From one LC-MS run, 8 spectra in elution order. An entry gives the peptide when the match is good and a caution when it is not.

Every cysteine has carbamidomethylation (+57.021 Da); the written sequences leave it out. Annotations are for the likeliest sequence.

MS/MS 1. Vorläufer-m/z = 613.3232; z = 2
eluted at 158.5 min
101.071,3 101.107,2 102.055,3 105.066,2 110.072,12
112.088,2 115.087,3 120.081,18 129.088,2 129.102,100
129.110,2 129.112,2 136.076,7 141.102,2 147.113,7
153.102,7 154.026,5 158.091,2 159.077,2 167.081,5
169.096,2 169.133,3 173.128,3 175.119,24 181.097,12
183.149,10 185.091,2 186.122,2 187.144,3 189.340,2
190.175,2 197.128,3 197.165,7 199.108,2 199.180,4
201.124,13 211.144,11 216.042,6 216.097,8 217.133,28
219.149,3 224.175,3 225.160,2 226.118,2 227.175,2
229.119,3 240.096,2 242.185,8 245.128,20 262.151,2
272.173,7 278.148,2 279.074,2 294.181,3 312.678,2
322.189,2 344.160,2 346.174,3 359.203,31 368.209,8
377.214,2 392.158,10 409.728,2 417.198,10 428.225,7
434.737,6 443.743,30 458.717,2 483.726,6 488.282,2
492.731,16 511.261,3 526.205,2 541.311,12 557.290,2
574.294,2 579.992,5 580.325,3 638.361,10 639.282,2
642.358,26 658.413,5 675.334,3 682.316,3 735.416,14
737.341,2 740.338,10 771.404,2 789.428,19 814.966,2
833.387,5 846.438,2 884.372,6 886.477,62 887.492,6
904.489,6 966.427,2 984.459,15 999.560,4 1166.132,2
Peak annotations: 101.107 [a1]; 112.088 [imm. R-NH3]; 120.081 [imm. F]; 129.112 [imm. R]; 158.091 [y1-NH3]; 167.081 [int(PS-H2O)]; 175.119 [y1]; 183.149 [int(LP-CO)]; 185.091 [int(PS)]; 211.144 [int(LP)]; 224.175 [b2-H2O]; 225.160 [b2-NH3]; 242.185 [b2]; 245.128 [y2-NH3]; 262.151 [y2]; 294.181 [b5++]; 346.174 [int(PFT)]; 359.203 [y3]; 428.225 [y4-H3PO4]; 443.743 [y8-H3PO4++]; 483.726 [y8-H2O++]; 492.731 [y8++]; 526.205 [y4]; 541.311 [y5-H3PO4]; 639.282 [y5]; 642.358 [y6-H3PO4]; 740.338 [y6]; 789.428 [y7-H3PO4]; 886.477 [y8-H3PO4]; 966.427 [y8-H2O]; 984.459 [y8]; 999.560 [y9-H3PO4]
Assignment: KLPFTIS[Phospho]PSR
Confidence: very high, 99%
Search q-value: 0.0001 | Precursor neutral mass: 1224.632 Da | Residues whose order the peaks leave open: K1-L2, P3-F4

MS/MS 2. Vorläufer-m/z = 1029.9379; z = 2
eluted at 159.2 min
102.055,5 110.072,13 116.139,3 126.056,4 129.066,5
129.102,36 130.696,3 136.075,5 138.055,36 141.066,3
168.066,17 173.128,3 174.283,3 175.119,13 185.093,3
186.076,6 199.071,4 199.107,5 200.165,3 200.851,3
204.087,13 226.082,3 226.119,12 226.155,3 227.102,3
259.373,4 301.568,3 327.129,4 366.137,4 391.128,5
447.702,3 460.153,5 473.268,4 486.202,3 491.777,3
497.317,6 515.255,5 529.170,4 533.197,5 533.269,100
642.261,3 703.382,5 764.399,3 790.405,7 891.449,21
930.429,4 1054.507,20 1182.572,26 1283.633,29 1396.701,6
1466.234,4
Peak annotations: 129.066 [int(GA)]; 136.075 [imm. Y]; 175.119 [y1]; 185.093 [int(PS)]; 391.128 [b4-H3PO4]; 515.255 [y5-H2O]; 533.269 [y5]; 703.382 [y7]; 790.405 [y8]; 891.449 [y9]; 1054.507 [y10]; 1182.572 [y12]; 1283.633 [y13]; 1396.701 [y14]
Assignment: S[Phospho]SSM[Oxidation]SSLTGAYTSGIPSSSR
Confidence: very low, 25%
Lower-ranked matches: SSSM[Oxidation]S[Phospho]SLTGAYTSGIPSSSR, very low, 20%; SSSM[Oxidation]SS[Phospho]LTGAYTSGIPSSSR, very low, 20%; SSS[Phospho]M[Oxidation]SSLTGAYTSGIPSSSR, very low, 15%
The fragments leave the site open.
Precursor neutral mass: 2057.861 Da

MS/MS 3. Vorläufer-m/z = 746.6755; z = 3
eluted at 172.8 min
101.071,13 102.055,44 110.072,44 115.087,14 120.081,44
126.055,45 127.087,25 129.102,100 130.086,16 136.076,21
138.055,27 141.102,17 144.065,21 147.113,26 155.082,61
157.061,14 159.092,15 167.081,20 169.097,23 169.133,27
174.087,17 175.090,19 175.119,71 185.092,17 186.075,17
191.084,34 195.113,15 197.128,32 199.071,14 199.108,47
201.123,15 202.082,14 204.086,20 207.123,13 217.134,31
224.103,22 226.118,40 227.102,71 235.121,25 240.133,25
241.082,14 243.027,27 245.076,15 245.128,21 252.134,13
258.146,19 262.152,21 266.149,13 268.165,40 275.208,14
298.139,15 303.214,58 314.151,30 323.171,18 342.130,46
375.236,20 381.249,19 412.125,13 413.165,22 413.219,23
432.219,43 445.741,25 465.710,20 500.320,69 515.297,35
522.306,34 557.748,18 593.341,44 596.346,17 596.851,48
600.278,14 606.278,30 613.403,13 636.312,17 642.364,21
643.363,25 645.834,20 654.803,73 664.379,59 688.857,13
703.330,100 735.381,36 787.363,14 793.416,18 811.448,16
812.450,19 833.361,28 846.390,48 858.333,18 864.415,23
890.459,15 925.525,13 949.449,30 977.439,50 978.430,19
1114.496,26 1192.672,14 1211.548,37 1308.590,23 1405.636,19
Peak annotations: 101.071 [imm. Q]; 102.055 [imm. E]; 110.072 [imm. H]; 120.081 [imm. F]; 169.133 [a2]; 175.119 [y1]; 197.128 [b2]; 226.118 [int(GPA)]; 252.134 [int(PGP)]; 266.149 [int(PAP)]; 323.171 [int(PGPA)]; 412.125 [int(PFS[Phospho])]; 413.219 [b4-H3PO4]; 432.219 [y3]; 557.748 [y9++]; 606.278 [y10++]; 654.803 [y11++]; 703.330 [y12++]; 735.381 [b8-H3PO4]; 787.363 [y14++]; 833.361 [b8]; 846.390 [y7]; 864.415 [y16++]; 977.439 [y8]; 1114.496 [y9]; 1211.548 [y10]; 1308.590 [y11]; 1405.636 [y12]
Assignment: VPFS[Phospho]PGPAPPPHMGELDQER
Confidence: very high, 99%
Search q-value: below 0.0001 | Precursor neutral mass: 2237.005 Da | Residues whose order the peaks leave open: V1-P2, F3-S4, P5-G6, P7-A8, G14-D17, Q18-E19

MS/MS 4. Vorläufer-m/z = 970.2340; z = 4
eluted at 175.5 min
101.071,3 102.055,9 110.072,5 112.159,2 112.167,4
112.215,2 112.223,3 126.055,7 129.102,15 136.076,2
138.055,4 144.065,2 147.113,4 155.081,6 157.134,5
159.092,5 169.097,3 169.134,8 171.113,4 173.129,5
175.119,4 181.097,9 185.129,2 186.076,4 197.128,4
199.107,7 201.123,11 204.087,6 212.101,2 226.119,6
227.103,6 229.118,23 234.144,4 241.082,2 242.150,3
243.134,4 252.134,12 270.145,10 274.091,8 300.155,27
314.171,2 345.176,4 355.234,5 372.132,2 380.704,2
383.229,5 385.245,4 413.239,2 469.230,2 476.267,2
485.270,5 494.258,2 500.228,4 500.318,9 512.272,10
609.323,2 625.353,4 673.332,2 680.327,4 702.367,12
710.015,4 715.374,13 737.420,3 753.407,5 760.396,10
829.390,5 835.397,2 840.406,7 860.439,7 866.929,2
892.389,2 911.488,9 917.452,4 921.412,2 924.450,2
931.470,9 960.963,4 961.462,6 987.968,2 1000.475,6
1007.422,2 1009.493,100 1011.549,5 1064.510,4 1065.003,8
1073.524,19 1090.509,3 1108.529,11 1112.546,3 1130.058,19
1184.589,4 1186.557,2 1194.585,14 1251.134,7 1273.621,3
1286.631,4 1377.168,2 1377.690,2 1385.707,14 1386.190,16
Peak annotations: 101.071 [imm. Q]; 102.055 [imm. E]; 157.134 [int(AL-CO)]; 169.134 [int(VP-CO)]; 171.113 [int(PT-CO)]; 173.129 [int(TV-CO)]; 175.119 [y1]; 181.097 [int(PT-H2O)]; 185.129 [int(AL)]; 197.128 [int(VP)]; 199.107 [int(PT)]; 201.123 [int(TV)]; 226.119 [int(QP)]; 227.103 [int(PE)]; 242.150 [int(LQ)]; 243.134 [int(LE)]; 252.134 [int(PTA-H2O)]; 270.145 [int(PTA)]; 314.171 [int(ALE)]; 380.704 [y7++]; 383.229 [int(PTAL)]; 485.270 [b5-H3PO4]; 512.272 [int(PTALE)]; 625.353 [int(PTALEL)]; 673.332 [y19+++]; 680.327 [b13-H2O++]; 715.374 [y13++]; 760.396 [y7]; 866.929 [b16++]; 892.389 [b8-H2O]; 911.488 [b9-H3PO4]; 917.452 [y17++]; 960.963 [y18++]; 961.462 [y18++ isotope]; 1000.475 [y19-H2O++]; 1009.493 [y19++]; 1064.510 [y20-H2O++]; 1065.003 [y20-NH3++]; 1073.524 [b20++]; 1090.509 [b10-H2O]; 1108.529 [b10]; 1130.058 [y21++]; 1194.585 [y22++]; 1251.134 [y23++]; 1273.621 [y12]; 1286.631 [y24++]; 1377.168 [y26-NH3++]; 1377.690 [b13]; 1385.707 [y26++]
Assignment: SSVKT[Phospho]PETVVPTALELQPSTSTDRPVTSEPTSQATR
Confidence: low, 45%
Lower-ranked matches: S[Phospho]SVKTPETVVPTALELQPSTSTDRPVTSEPTSQATR, very low, 20%; SS[Phospho]VKTPETVVPTALELQPSTSTDRPVTSEPTSQATR, very low, 15%; SSVKTPET[Phospho]VVPTALELQPSTSTDRPVTSEPTSQATR, very low, 5%
The fragments leave the site open.
Precursor neutral mass: 3876.907 Da

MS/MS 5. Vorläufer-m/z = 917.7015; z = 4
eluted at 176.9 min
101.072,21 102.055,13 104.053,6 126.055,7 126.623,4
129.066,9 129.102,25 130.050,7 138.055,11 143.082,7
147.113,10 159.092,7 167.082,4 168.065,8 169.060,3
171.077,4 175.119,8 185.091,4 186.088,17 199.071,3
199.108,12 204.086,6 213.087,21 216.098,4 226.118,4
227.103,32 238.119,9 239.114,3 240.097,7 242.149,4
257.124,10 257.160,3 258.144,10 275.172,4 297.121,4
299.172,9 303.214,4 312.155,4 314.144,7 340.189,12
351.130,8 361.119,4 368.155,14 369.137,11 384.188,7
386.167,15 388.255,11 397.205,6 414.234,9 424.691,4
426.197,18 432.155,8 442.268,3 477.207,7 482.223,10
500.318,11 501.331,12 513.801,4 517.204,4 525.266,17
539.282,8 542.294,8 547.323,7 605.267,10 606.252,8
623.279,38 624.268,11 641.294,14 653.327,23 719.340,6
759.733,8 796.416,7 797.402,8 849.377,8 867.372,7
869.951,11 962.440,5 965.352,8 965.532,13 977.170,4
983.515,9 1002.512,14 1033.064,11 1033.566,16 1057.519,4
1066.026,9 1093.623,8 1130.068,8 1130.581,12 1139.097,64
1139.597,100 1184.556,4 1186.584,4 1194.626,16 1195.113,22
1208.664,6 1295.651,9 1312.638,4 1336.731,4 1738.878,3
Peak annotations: 101.072 [a1]; 102.055 [imm. E]; 129.102 [y1-H2O]; 147.113 [y1]; 159.092 [imm. W]; 199.071 [b2-NH3]; 216.098 [b2]; 257.160 [y2-H2O]; 258.144 [y2-NH3]; 275.172 [y2]; 299.172 [int(LGQ)]; 312.155 [int(PDV)]; 314.144 [int(GQQ)]; 340.189 [int(PEL)]; 368.155 [int(THE)]; 386.167 [b4-H3PO4]; 388.255 [y3]; 397.205 [int(PELG)]; 414.234 [int(VNIS)]; 426.197 [int(PDVN)]; 482.223 [int(PSAPE)]; 501.331 [y4]; 525.266 [int(PELGQ)]; 539.282 [int(PDVNI)]; 547.323 [y9++]; 641.294 [b7-H3PO4]; 653.327 [int(PELGQQ)]; 759.733 [y19+++]; 867.372 [b9-H3PO4]; 869.951 [y14++]; 965.352 [b9]; 965.532 [y8]; 977.170 [y25+++]; 983.515 [y16++]; 1033.064 [y17++]; 1033.566 [y17++ isotope]; 1093.623 [y9]; 1130.581 [y19-NH3++]; 1139.097 [y19++]; 1139.597 [y19++ isotope]; 1194.626 [y20-NH3++]; 1208.664 [y10]; 1295.651 [y22++]; 1738.878 [y14]
Assignment: QSST[Phospho]PSAPELGQQPDVNISEWKDKPTHEILQK
Confidence: low, 60%
Lower-ranked matches: QSS[Phospho]TPSAPELGQQPDVNISEWKDKPTHEILQK, very low, 30%; QSSTPS[Phospho]APELGQQPDVNISEWKDKPTHEILQK, very low, 5%
The fragments leave the site open.
Precursor neutral mass: 3666.777 Da

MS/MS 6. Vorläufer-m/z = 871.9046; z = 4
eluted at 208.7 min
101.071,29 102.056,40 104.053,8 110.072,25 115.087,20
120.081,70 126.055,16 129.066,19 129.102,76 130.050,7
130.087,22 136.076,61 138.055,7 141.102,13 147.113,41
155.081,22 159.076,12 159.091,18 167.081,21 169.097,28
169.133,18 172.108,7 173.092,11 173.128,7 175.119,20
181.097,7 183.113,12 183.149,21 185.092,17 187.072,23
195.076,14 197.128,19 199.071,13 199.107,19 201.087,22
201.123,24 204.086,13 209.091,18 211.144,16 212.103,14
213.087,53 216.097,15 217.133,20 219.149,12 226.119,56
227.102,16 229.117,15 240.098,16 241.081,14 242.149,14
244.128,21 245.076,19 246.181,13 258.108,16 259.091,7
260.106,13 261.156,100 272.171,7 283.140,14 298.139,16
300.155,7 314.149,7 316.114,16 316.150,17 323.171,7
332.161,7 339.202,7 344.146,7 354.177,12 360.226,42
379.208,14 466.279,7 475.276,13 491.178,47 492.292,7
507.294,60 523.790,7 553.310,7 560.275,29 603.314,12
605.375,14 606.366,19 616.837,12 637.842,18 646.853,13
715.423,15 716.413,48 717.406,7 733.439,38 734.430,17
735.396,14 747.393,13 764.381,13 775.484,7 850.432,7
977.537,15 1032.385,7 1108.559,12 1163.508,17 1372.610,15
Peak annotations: 101.071 [a1]; 102.056 [imm. E]; 110.072 [imm. H]; 120.081 [imm. F]; 129.102 [y1-H2O]; 130.087 [y1-NH3]; 136.076 [imm. Y]; 147.113 [y1]; 242.149 [b2]; 244.128 [y2-NH3]; 261.156 [y2]; 298.139 [int(LDS-H2O)]; 300.155 [int(LDA)]; 316.114 [int(DAE)]; 316.150 [int(LDS)]; 339.202 [int(IQP)]; 344.146 [int(DLD)]; 360.226 [y3]; 379.208 [int(HIQ)]; 491.178 [int(PDYD)]; 492.292 [b4]; 507.294 [y4]; 523.790 [b9-H3PO4++]; 605.375 [b5]; 606.366 [y5]; 637.842 [b11-H3PO4++]; 715.423 [b6-H2O]; 716.413 [b6-NH3]; 717.406 [y6-H2O]; 733.439 [b6]; 735.396 [y6]; 850.432 [y7]; 1163.508 [y10-H2O]
Assignment: QLIHIQPFS[Phospho]LDAEQPDYDLDSEDEVFVNK
Confidence: moderate, 65%
Lower-ranked matches: QLIHIQPFSLDAEQPDYDLDS[Phospho]EDEVFVNK, very low, 25%; QLIHIQPFSLDAEQPDY[Phospho]DLDSEDEVFVNK, very low, 10%
The fragments leave the site open.
Precursor neutral mass: 3483.589 Da

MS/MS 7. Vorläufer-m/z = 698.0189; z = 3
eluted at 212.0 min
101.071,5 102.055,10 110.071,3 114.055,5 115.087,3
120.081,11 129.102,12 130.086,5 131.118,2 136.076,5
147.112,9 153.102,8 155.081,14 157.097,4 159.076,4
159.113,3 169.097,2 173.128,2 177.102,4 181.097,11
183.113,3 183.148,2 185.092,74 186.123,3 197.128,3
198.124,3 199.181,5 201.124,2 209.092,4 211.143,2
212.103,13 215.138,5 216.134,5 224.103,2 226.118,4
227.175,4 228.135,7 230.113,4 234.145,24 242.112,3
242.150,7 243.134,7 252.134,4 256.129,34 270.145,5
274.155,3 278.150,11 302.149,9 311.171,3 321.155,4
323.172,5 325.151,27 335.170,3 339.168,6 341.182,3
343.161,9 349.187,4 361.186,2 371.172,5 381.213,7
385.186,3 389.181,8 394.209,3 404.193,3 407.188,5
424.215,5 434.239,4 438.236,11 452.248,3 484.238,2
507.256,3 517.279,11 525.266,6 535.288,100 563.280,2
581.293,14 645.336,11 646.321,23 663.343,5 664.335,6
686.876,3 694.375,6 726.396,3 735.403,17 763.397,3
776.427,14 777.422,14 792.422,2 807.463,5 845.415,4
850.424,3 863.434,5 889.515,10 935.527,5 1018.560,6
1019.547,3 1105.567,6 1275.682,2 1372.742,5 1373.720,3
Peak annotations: 101.071 [imm. Q]; 102.055 [imm. E]; 114.055 [b1]; 120.081 [imm. F]; 129.102 [y1-H2O]; 130.086 [y1-NH3]; 147.112 [y1]; 155.081 [int(PG)]; 157.097 [a2]; 159.076 [int(AS)]; 173.128 [int(SL-CO)]; 183.113 [int(SL-H2O)]; 185.092 [b2]; 198.124 [int(QP-CO)]; 199.181 [int(LL-CO)]; 201.124 [int(SL)]; 212.103 [int(AAS-H2O)]; 215.138 [int(LE-CO)]; 216.134 [y2-H2O]; 224.103 [int(PGS-H2O)]; 226.118 [int(QP)]; 227.175 [int(LL)]; 228.135 [a3]; 230.113 [int(AAS)]; 234.145 [y2]; 242.112 [int(PGS)]; 242.150 [int(LQ)]; 243.134 [int(LE)]; 252.134 [int(PPG)]; 256.129 [b3]; 302.149 [int(PGF)]; 323.172 [y6-H2O++]; 325.151 [b4-H2O]; 339.168 [int(PPGS)]; 343.161 [b4]; 381.213 [y3]; 389.181 [int(PGFS)]; 424.215 [b5-H2O]; 438.236 [y4]; 452.248 [int(PPGSL)]; 484.238 [int(PGSLE)]; 517.279 [y5-H2O]; 525.266 [b6-H3PO4]; 535.288 [y5]; 581.293 [int(PPGSLE)]; 645.336 [y6-H2O]; 646.321 [y6-NH3]; 663.343 [y6]; 686.876 [y13++]; 726.396 [y14-H2O++]; 735.403 [y14++]; 776.427 [y7]; 863.434 [b10-H3PO4]; 889.515 [y8]; 1018.560 [y9]; 1372.742 [y13]
Assignment: [Acetyl]-AAASVT[Phospho]PPGSLELLQPGFSK
Confidence: high, 90%
Lower-ranked matches: [Acetyl]-AAAS[Phospho]VTPPGSLELLQPGFSK, very low, 5%
The fragments leave the site open.
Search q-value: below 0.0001 | Precursor neutral mass: 2091.035 Da | Residues whose order the peaks leave open: V5-T6, P8-L11

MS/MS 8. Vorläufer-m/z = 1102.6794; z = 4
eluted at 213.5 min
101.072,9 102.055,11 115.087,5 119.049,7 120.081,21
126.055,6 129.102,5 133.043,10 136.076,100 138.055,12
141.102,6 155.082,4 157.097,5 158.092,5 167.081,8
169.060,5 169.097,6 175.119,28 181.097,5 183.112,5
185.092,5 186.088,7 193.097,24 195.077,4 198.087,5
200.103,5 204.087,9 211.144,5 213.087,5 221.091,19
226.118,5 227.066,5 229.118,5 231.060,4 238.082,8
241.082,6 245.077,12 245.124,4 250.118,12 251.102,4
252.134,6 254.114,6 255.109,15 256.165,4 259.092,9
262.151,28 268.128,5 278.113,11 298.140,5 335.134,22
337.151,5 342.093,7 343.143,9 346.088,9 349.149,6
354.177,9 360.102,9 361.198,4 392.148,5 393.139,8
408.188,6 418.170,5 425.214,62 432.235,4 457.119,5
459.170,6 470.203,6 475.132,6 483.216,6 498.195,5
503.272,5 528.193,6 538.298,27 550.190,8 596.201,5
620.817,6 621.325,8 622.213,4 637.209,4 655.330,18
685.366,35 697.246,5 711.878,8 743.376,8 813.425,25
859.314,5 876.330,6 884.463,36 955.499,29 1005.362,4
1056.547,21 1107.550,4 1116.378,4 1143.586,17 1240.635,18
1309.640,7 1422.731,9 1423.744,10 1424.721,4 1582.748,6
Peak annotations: 101.072 [imm. Q]; 102.055 [imm. E]; 120.081 [imm. F]; 133.043 [imm. C(cam)]; 136.076 [imm. Y]; 157.097 [int(PS-CO)]; 158.092 [y1-NH3]; 167.081 [int(PS-H2O)]; 175.119 [y1]; 185.092 [int(PS)]; 186.088 [int(GQ)]; 193.097 [a2]; 200.103 [int(AQ)]; 221.091 [b2]; 227.066 [int(DE-H2O)]; 229.118 [int(DL)]; 231.060 [int(DD)]; 245.077 [int(DE)]; 245.124 [y2-NH3]; 250.118 [int(YN-CO)]; 251.102 [int(YS)]; 262.151 [y2]; 278.113 [int(YN)]; 335.134 [b3]; 342.093 [int(DED-H2O)]; 346.088 [int(DDD)]; 349.149 [int(YGQ)]; 360.102 [int(DED)]; 392.148 [int(EDF)]; 393.139 [int(NYD)]; 408.188 [y3-NH3]; 425.214 [y3]; 459.170 [int(DDDL)]; 470.203 [a4]; 475.132 [int(EDDD)]; 498.195 [b4]; 538.298 [y4]; 596.201 [b5-NH3]; 620.817 [y11++]; 655.330 [y12-H3PO4++]; 685.366 [y5]; 711.878 [y13-H3PO4++]; 813.425 [y6]; 884.463 [y7]; 955.499 [y8]; 1056.547 [y9]; 1116.378 [b9-NH3]; 1143.586 [y10]; 1240.635 [y11]; 1422.731 [y13-H3PO4]; 1423.744 [y13-H3PO4 isotope]
Assignment: GYNYDEDFEDDDLYGQS[Phospho]VEDDYCIS[Phospho]PSTAAQFIYSR
Confidence: moderate, 70%
Lower-ranked matches: GYNYDEDFEDDDLY[Phospho]GQSVEDDYCIS[Phospho]PSTAAQFIYSR, very low, 10%; GYNYDEDFEDDDLYGQSVEDDY[Phospho]CIS[Phospho]PSTAAQFIYSR, very low, 10%
The fragments leave the site open.
Precursor neutral mass: 4406.688 Da

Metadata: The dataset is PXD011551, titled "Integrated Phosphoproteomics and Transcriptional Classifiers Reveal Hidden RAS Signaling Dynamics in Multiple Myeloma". Origin (species): Homo sapiens. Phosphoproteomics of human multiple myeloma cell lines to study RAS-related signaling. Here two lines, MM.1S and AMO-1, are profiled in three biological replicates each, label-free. Experimental condition: health: multiple myeloma; strain: AMO-1; extract: phosphopeptide enrichment (Fe3+-IMAC). The enzyme used for digestion was trypsin. MS/MS on Q Exactive Plus, fragmentation by HCD.